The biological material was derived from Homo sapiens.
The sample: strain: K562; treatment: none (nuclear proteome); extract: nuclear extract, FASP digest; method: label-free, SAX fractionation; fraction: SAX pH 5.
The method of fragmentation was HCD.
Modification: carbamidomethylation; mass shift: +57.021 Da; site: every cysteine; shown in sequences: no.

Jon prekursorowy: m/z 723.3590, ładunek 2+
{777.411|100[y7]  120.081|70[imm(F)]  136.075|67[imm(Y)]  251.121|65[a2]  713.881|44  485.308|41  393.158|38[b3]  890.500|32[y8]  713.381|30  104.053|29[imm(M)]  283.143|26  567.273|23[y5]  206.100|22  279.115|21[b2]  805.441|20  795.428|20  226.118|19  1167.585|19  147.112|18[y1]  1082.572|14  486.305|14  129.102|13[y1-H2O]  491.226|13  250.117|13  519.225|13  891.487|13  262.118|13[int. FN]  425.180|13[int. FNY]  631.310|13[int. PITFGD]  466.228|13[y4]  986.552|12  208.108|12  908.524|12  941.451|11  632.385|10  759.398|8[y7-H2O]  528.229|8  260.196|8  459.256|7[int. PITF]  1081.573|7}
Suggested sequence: MFNYLPITFGDK 0.99
PTMs: none
Molecular formula: C69H100N14O18S
Intensity explained: 58%
Bond coverage: 7 of 11
Protein: Stalled ribosome sensor GCN1 (GCN1, Q92616)
Stretches of unproven order: M1-F2, P6-I7, F9-D11